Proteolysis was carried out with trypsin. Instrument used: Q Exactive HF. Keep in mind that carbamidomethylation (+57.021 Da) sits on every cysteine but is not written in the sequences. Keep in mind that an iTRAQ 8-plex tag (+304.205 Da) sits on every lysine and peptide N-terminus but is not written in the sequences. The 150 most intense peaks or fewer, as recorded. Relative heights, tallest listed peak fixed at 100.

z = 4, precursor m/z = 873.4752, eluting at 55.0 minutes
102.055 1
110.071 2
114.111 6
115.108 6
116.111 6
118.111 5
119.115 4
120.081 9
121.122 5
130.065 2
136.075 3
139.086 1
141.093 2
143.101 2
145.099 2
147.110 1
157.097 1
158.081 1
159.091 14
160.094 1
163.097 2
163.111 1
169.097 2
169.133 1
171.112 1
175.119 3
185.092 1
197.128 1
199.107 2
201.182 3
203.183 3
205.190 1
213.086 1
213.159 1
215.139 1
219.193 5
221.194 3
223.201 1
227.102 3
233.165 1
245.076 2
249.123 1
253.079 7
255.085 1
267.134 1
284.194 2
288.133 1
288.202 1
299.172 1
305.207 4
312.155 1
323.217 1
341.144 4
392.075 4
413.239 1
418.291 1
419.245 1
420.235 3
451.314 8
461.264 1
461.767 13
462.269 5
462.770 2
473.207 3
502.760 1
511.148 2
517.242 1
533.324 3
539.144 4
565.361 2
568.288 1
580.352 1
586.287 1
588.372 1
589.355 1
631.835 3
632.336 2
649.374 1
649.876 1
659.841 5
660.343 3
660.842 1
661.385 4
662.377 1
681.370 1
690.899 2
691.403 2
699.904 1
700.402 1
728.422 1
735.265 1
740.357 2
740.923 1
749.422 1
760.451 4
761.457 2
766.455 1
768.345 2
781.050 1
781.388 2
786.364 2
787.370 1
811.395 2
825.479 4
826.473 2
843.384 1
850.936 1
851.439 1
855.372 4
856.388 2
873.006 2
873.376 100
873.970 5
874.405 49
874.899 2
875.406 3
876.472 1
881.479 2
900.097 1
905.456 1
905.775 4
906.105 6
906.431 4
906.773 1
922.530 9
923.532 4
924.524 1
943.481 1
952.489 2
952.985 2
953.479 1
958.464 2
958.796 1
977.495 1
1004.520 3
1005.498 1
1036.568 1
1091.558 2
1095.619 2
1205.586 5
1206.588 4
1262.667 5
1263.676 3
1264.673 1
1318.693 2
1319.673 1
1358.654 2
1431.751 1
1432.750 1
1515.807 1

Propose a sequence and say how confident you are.
#1 DIQVDESNILTWQGLIVPENPPYNK, probability 99%

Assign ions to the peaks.
m/z 451.31: y1
m/z 565.36: y2
m/z 728.42: y3
m/z 825.48: y4
m/z 413.24: y4^2
m/z 922.53: y5
m/z 461.77: y5^2
m/z 1036.57: y6
m/z 1262.67: y8
m/z 631.84: y8^2
m/z 681.37: y9^2
m/z 420.24: b1
m/z 533.32: b2
m/z 661.39: b3
m/z 760.45: b4
m/z 1004.52: b6
m/z 1091.56: b7
m/z 1205.59: b8
m/z 1318.69: b9
m/z 1431.75: b10
m/z 1515.81: b11-NH3
m/z 284.19: internal-GLI
m/z 299.17: internal-QGL
m/z 341.14: internal-PEN
m/z 102.06: immonium E
m/z 136.08: immonium Y
m/z 159.09: immonium W
m/z 114.11: reporter
m/z 115.11: reporter
m/z 116.11: reporter
m/z 118.11: reporter
m/z 119.12: reporter
m/z 121.12: reporter
m/z 160.09: immonium W isotope
m/z 462.27: y5^2 isotope
m/z 462.77: y5^2 2nd isotope
m/z 632.34: y8^2 isotope
m/z 761.46: b4 isotope
m/z 923.53: y5 isotope
m/z 1206.59: b8 isotope
m/z 1263.68: y8 isotope
m/z 1264.67: y8 2nd isotope
m/z 1432.75: b10 isotope

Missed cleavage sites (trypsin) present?
No.

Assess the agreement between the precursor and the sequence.
Compared with the calculated m/z (873.4724), the error amounts to +3.2 ppm.